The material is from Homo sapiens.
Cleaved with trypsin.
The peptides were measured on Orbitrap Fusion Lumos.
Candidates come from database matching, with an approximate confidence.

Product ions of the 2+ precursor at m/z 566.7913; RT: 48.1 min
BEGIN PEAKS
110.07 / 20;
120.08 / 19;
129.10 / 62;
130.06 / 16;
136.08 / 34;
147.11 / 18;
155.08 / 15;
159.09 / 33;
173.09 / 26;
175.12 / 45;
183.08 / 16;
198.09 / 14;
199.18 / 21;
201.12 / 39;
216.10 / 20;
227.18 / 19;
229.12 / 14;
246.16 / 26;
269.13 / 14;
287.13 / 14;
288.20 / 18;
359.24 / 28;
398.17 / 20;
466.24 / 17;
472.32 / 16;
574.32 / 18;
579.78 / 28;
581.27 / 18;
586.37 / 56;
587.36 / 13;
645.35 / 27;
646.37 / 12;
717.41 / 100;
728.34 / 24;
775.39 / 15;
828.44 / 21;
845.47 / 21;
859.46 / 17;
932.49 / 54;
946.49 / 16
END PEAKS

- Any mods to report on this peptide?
  Nope.

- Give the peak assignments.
    175.12 y1+
  246.16 y2+
  359.24 y3+
  472.32 y4+
  586.37 y5+
  717.41 y6+
  845.47 y7+
  932.49 y8+
  828.44 y7-NH3+
  183.08 b2-H2O+
  398.17 b4-H2O+
  173.09 a2+
  198.09 internal-SQ-H2O
  199.18 internal-LL-CO
  216.10 internal-SQ
  227.18 internal-LL
  269.13 internal-ASQ-H2O
  287.13 internal-ASQ

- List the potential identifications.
  EASQMNLLAR
How sure: very strong
Could also be: n/a